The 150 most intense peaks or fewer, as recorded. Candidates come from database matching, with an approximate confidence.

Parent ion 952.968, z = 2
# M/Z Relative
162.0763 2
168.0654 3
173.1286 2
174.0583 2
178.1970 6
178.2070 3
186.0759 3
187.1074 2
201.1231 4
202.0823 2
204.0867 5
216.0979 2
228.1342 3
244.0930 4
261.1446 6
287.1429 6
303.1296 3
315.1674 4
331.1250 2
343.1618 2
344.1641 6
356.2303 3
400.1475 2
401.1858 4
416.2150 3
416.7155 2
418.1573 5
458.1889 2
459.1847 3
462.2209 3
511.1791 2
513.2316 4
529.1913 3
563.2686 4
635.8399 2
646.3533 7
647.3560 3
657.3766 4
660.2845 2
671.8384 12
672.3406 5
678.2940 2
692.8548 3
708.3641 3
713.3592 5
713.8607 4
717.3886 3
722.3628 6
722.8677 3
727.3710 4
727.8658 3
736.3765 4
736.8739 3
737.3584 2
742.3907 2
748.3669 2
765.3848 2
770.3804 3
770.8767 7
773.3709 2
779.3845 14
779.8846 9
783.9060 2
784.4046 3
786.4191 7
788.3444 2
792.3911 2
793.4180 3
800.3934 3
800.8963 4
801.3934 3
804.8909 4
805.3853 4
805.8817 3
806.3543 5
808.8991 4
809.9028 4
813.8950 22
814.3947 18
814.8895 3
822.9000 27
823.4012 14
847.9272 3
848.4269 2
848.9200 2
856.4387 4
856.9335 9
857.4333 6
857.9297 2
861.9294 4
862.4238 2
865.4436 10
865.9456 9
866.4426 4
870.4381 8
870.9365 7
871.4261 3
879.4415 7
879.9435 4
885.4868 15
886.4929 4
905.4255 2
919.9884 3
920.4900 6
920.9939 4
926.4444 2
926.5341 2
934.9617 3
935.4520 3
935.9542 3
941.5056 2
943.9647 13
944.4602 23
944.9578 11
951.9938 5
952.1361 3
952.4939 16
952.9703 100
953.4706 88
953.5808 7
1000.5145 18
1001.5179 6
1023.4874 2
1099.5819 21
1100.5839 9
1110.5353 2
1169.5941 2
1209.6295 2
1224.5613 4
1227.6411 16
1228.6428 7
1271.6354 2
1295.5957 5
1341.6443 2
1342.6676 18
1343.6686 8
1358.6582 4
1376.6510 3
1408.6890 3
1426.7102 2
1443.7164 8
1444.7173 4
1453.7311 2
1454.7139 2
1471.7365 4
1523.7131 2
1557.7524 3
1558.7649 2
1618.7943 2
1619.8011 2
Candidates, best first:
* [Acetyl]-MLGGKKEVDVQDTNSLE: 0.99
Modifications: acetylation on the N-terminus; Calculated monoisotopic mass: 1903.9197 Da; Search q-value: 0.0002; Order taken from the database: none
Peaks accounted for: 173.1286 = int(SL-CO); 174.0583 = b1; 201.1231 = int(SL); 202.0823 = int(NS); 216.0979 = int(TN); 228.1342 = int(VQ); 244.0930 = int(QD); 261.1446 = y2; 287.1429 = b2; 303.1296 = int(TNS); 315.1674 = int(NSL); 331.1250 = int(DTN); 343.1618 = int(DVQ); 344.1641 = b3; 356.2303 = int(LGGK); 401.1858 = b4; 416.2150 = int(TNSL); 418.1573 = int(DTNS); 458.1889 = int(DVQD); 459.1847 = int(QDTN); 462.2209 = y4; 563.2686 = y5; 657.3766 = b6; 660.2845 = y6-H2O; 671.8384 = b12^2+; 672.3406 = b12^2+ 13C; 678.2940 = y6; 713.3592 = b13-H2O^2+; 713.8607 = b13-H2O^2+ 13C; 722.3628 = b13^2+; 722.8677 = b13^2+ 13C; 770.3804 = b14-H2O^2+; 770.8767 = b14-NH3^2+; 779.3845 = b14^2+; 779.8846 = b14^2+ 13C; 786.4191 = b7; 788.3444 = y7-H2O; 806.3543 = y7; 813.8950 = b15-H2O^2+; 814.3947 = b15-H2O^2+ 13C; 814.8895 = b15-H2O^2+ 13C2; 822.9000 = b15^2+; 823.4012 = b15^2+ 13C; 870.4381 = b16-H2O^2+; 870.9365 = b16-H2O^2+ 13C; 879.4415 = b16^2+; 879.9435 = b16^2+ 13C; 885.4868 = b8; 886.4929 = b8 13C; 905.4255 = y8; 943.9647 = parent-H2O^2+; 944.4602 = parent-NH3^2+; 944.9578 = parent-NH3^2+ 13C; 952.9703 = parent^2+; 953.4706 = parent^2+ 13C; 1000.5145 = b9; 1001.5179 = b9 13C; 1099.5819 = b10; 1100.5839 = b10 13C; 1209.6295 = b11-H2O; 1227.6411 = b11; 1228.6428 = b11 13C; 1342.6676 = b12; 1343.6686 = b12 13C; 1376.6510 = y12; 1443.7164 = b13; 1444.7173 = b13 13C; 1557.7524 = b14; 1558.7649 = b14 13C; 1618.7943 = y15; 1619.8011 = y15 13C

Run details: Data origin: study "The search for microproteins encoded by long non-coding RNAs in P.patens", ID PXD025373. Sample source (organism): Physcomitrium patens. Peptidomic mass spectrometry of the moss Physcomitrella patens was used to validate translation of small open reading frames predicted in long non-coding RNAs. Experimental condition: material: gametophore; extract: endogenous peptides. Enzyme field: none; sample not digested. The instrument was Q Exactive HF, and the fragmentation method was HCD.